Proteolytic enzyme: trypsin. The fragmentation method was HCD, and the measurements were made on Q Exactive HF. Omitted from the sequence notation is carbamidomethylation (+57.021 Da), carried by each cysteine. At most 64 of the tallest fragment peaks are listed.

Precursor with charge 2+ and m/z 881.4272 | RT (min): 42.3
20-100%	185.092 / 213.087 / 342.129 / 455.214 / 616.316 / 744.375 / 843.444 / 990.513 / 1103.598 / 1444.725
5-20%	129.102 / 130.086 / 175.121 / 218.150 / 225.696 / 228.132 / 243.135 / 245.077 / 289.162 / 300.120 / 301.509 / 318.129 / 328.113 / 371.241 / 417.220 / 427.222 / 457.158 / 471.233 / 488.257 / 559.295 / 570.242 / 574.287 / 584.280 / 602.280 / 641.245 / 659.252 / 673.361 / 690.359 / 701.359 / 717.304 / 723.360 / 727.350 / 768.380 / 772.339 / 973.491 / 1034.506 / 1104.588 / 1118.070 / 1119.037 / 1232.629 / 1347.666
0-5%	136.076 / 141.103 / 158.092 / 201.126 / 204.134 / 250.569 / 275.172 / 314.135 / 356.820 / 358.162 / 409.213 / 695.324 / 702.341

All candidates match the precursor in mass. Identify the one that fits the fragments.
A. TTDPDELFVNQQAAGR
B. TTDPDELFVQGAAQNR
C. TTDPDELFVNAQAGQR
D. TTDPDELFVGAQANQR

Pick B, TTDPDELFVQGAAQNR. In terms of matched b and y ions, the counts are 11 for A, 16 for B, 12 for C and 14 for D.

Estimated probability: 0.99
Explained peaks:
m/z 158.092: y1-NH3
m/z 175.121: y1
m/z 185.092: b2-H2O
m/z 213.087: DP internal
m/z 243.135: EL internal
m/z 245.077: DE internal
m/z 289.162: y2
m/z 300.120: b3-H2O
m/z 314.135: TDP internal
m/z 318.129: b3
m/z 328.113: DPD internal
m/z 342.129: PDE internal
m/z 358.162: DEL internal
m/z 417.220: y3
m/z 455.214: PDEL internal
m/z 457.158: DPDE internal
m/z 471.233: y4-NH3
m/z 488.257: y4
m/z 559.295: y5
m/z 602.280: PDELF internal
m/z 616.316: y6
m/z 641.245: b6-H2O
m/z 659.252: b6
m/z 727.350: y7-NH3
m/z 744.375: y7
m/z 772.339: b7
m/z 843.444: y8
m/z 973.491: y9-NH3
m/z 990.513: y9
m/z 1103.598: y10
m/z 1232.629: y11
m/z 1347.666: y12
m/z 1444.725: y13